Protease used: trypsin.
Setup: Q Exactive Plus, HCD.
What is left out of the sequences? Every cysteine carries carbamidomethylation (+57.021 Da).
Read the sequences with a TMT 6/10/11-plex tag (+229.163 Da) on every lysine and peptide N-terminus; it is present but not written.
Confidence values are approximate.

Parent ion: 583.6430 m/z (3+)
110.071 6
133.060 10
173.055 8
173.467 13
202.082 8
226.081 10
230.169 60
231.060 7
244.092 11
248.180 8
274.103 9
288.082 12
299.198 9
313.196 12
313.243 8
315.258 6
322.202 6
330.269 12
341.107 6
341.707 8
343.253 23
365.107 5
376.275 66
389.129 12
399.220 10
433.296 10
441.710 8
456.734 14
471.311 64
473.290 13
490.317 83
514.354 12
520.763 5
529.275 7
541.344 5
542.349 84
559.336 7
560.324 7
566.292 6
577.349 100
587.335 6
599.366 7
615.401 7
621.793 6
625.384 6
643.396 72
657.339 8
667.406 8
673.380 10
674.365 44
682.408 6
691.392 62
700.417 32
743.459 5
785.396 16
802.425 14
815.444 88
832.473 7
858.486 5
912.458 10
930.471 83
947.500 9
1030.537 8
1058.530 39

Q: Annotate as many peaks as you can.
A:
ion	m/z
y1	376.275
y2	490.317
y3	577.349
y4	691.392
b1	343.253
b2	471.311
b3	542.349
b4	643.396
b5	700.417
b6	815.444
b7	930.471
b8	1058.530
y2-NH3	473.290
y3-H2O	559.336
y3-NH3	560.324
y4-H2O	673.380
y4-NH3	674.365
y5-NH3	802.425
b4-H2O	625.384
b5-H2O	682.408
b7-H2O	912.458
a1	315.258
a3	514.354
a4	615.401
a8	1030.537
internal GD	173.055
internal NS	202.082
internal DD	231.060
internal DQ	244.092
internal TGD	274.103
internal GDD	288.082
internal TGDD	389.129
whole tag	230.169

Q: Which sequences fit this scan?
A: LQATGDDQNSNK
Conf.: firm
Close rivals: none in contention